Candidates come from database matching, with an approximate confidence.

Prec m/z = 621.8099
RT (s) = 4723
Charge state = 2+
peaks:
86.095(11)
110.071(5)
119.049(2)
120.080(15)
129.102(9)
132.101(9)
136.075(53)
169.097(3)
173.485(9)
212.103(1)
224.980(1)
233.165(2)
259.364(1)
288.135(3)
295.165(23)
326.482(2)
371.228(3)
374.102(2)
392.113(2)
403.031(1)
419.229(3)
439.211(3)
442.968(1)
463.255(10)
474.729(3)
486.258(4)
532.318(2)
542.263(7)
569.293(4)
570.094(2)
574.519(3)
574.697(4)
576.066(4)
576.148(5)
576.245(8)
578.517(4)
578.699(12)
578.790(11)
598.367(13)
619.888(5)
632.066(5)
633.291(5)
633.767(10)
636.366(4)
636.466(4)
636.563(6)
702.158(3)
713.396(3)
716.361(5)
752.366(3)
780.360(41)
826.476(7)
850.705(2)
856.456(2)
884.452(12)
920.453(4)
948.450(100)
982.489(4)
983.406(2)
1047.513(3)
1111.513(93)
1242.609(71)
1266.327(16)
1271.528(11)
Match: KLEDM[Oxidation]FPAYL
Reliability: 0.99
Not ruled out: none found
Modified residues: oxidation on M5 | Chemical formula: C58H87N11O17S | Monoisotopic mass: 1241.6002 Da | Precursor mass error: +4.0 ppm | Intensity explained: 70% | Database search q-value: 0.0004 | Protein match: Histone-lysine N-methyltransferase 2D (KMT2D, O14686) | Protein positions: 1763-1772
Annotated peaks: {"86.095": "Imm-L/I", "120.080": "Imm-F", "132.101": "y_1", "136.075": "Imm-Y", "169.097": "internal PA", "295.165": "y_2", "371.228": "b_3", "374.102": "internal EDM[Oxidation]-H2O", "392.113": "internal EDM[Oxidation]", "439.211": "b_7++", "463.255": "y_4", "474.729": "b_8++", "486.258": "b_4", "569.293": "b_5-CH4SO", "633.291": "b_5", "716.361": "b_6-CH4SO", "752.366": "a_6", "780.360": "b_6", "884.452": "b_8-CH4SO", "920.453": "a_8", "948.450": "b_8", "1047.513": "b_9-CH4SO", "1111.513": "b_9", "1242.609": "parent"}

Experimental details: Sample organism: Homo sapiens. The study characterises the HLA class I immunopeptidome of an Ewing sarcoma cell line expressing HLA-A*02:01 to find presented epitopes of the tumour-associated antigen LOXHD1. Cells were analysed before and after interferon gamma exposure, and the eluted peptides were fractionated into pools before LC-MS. The sample: run type: fraction series; strain: SK-N-MC expressing HLA-A*02:01; material: cells; health: Ewing sarcoma; treatment: untreated; extract: HLA class I peptides (bb7.2 immunoprecipitation); fraction: 6. Which protease was used? None; the peptides were measured undigested. Source instrument: Orbitrap Fusion.